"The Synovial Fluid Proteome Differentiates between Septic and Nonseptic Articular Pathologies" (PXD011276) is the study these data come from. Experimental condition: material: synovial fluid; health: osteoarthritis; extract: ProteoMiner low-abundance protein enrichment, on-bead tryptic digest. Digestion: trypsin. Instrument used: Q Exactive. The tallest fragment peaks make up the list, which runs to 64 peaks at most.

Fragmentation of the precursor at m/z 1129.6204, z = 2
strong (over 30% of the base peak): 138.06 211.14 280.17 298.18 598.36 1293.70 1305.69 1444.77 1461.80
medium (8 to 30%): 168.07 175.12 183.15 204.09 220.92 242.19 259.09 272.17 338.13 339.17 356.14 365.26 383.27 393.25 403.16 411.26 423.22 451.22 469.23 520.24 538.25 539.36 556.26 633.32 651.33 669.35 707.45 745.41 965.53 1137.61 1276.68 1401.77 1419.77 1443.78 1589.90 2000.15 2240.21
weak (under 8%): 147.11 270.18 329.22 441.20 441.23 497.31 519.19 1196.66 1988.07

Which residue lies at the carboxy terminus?
Arginine, written R.

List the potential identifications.
EEPLSLKPAPPPISGPGYRPR
How sure: 0.99

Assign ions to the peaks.
y14	1461.80
PLS-H2O internal	280.17
y14-NH3	1444.77
PLS internal	298.18
y12	1293.70
PL internal	211.14
PLSLK internal	539.36
PL-CO internal	183.15
b2	259.09
b5-H2O	538.25
b6-H2O	651.33
y12-NH3	1276.68
PLSL internal	411.26
y19	2000.15
y2	272.17
b3	356.14
b3-H2O	338.13
b5	556.26
b6	669.35
y1	175.12
LK internal	242.19
b4-H2O	451.22
y14-H2O	1443.78
b4	469.23
y15	1589.90
b9	965.53
y6	745.41
SLK internal	329.22
y11	1196.66
a4	441.23

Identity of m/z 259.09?
You are looking at b2 at m/z 259.09, which corresponds to the first 2 residues (EE), charge 1+.

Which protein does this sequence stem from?
Fibrinogen beta chain (FGB, F6PH38), residues 58 to 78.